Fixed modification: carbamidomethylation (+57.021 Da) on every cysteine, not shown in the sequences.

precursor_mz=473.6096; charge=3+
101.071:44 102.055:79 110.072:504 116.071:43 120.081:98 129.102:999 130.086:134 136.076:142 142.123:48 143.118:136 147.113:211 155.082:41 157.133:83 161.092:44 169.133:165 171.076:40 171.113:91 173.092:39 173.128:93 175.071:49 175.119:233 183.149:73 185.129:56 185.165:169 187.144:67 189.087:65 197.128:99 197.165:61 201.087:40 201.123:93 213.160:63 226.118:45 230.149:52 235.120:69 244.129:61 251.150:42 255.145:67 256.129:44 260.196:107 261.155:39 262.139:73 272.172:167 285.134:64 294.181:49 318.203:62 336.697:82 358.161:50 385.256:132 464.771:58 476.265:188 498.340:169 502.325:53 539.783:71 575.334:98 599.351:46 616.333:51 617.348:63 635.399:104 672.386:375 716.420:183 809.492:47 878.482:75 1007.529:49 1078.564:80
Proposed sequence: KLVAENEHLLPR (99%)
Mods: none
Chemical formula: C63H107N19O18
Monoisotopic mass: 1417.8041 Da
Precursor error: +2.0 ppm
Share of listed intensity explained: 26%
Bond coverage: 8 of 11
Protein: Ribosome biogenesis protein RLP24 (NCU05235, Q7S8U9)
Residues: 125-136
Protein's organism: Neurospora crassa
Precursor neutral mass: 1417.807 Da
Order not shown by the fragments: K1-V3, N6-E7
Ions assigned: 102.055 [E immonium], 110.072 [H immonium], 175.119 [y(1)], 255.145 [y(2)-17], 272.172 [y(2)], 318.203 [y(5)^2+], 385.256 [y(3)], 498.340 [y(4)], 539.783 [y(9)^2+], 635.399 [y(5)], 878.482 [y(7)], 1007.529 [y(8)], 1078.564 [y(9)]

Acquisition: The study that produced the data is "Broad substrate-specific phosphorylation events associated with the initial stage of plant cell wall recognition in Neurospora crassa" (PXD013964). organism=Neurospora crassa. Experimental condition: strain: FGSC 2489; genotype: wild type; medium: Vogel's salts, pre-grown on 2% sucrose; treatment: glucomannodextrins; dose: 2 mM; time: 2 minute. Protein digestion was performed with trypsin. Instrument: Q Exactive.